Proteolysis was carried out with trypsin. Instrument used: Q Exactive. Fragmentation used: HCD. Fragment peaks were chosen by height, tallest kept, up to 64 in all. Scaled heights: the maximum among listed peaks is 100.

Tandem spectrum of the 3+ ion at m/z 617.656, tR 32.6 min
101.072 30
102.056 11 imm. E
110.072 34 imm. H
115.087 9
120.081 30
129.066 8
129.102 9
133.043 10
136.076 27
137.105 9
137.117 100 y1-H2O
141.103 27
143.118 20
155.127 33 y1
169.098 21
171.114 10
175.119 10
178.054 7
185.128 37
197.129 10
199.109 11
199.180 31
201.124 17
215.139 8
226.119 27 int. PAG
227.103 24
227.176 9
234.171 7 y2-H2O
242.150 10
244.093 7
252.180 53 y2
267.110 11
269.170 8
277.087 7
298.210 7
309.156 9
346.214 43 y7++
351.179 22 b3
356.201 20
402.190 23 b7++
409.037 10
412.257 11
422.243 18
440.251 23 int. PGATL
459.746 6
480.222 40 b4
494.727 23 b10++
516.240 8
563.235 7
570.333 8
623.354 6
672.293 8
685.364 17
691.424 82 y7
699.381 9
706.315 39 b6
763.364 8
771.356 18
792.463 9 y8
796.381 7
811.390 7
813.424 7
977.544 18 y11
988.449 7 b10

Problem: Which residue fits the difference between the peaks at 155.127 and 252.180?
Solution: Measured gap 97.053 versus residue mass 97.053: a match to proline (P).

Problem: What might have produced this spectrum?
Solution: VNHEPEPAGGATPGATLPK(+8.01)
How sure: 99%

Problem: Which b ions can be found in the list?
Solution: b3, b4, b6, b7 and b10.

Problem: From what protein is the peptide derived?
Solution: Myc box-dependent-interacting protein 1 (BIN1, O00499, Homo sapiens), residues 312 to 330.